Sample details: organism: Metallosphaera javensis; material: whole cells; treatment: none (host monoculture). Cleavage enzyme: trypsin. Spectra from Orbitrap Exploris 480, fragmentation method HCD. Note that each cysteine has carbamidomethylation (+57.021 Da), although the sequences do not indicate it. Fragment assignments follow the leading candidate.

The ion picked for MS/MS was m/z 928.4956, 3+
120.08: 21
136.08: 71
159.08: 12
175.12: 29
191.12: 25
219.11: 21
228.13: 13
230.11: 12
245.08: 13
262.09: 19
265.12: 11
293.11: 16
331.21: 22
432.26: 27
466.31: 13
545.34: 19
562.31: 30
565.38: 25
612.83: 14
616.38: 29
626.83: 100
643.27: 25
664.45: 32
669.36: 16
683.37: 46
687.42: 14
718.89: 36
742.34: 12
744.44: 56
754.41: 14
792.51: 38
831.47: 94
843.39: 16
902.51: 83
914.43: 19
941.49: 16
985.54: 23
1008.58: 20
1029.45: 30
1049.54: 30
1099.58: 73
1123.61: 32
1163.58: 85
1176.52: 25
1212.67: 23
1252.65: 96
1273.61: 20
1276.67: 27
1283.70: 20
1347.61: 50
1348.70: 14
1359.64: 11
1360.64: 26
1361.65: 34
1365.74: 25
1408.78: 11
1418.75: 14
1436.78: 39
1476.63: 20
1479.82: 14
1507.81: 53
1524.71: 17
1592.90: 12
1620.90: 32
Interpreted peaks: y1+ +R (175.12), y3+ +GV (331.21), y4+ +T (432.26), y5+ +L (545.34), y6+ +A (616.38), y7+ +A (687.42), y8+ +G (744.44), y9+ +S (831.47), y10+ +A (902.51), y11+ +M[+15.9949] (1049.54), y12+ +N (1163.58), y13+ +I (1276.67), y15+ +AA (1418.75), b4+ (466.31), b5+ +V (565.38), b6+ +V (664.45), b7+ +Q (792.51), b9+ +SE (1008.58), b10+ +D (1123.61), b10++ (562.31), b11+ +E (1252.65), b11++ (626.83), b12+ +L (1365.74), b12++ (683.37), b13+ +A (1436.78), b13++ (718.89), b14+ +A (1507.81), b14++ (754.41), b15+ +I (1620.90), b17++ +NM[+15.9949] (941.49), y11-CH4SO+ (985.54), y12-CH4SO+ (1099.58), y13-CH4SO+ (1212.67), y14-CH4SO+ (1283.70), b12-NH3+ (1348.70), a13+ (1408.78), a14+ (1479.82), a15+ (1592.90), int(AS) (159.08), int(VQ) (228.13), int(ED) (245.08), int(NM[+15.9949]) (262.09)
Putative peptide: RPIVVVQSEDELAAINM[+15.9949]ASGAALTGVR
Conf.: near certain, 99%
Could also be: n/a
Mods: oxidation on M17
Theoretical neutral mass: 2782.4647 Da
Cleavages seen: 21 of 26
Probably co-isolated: AFYEGNFDATVSDYMK, 2+, precursor 929.40. Ions: b2+ (219.11), y5+ (643.27), y6+ (742.34), y7+ (843.39), y8+ (914.43), y9+ (1029.45), y10+ (1176.52), y13+ (1476.63)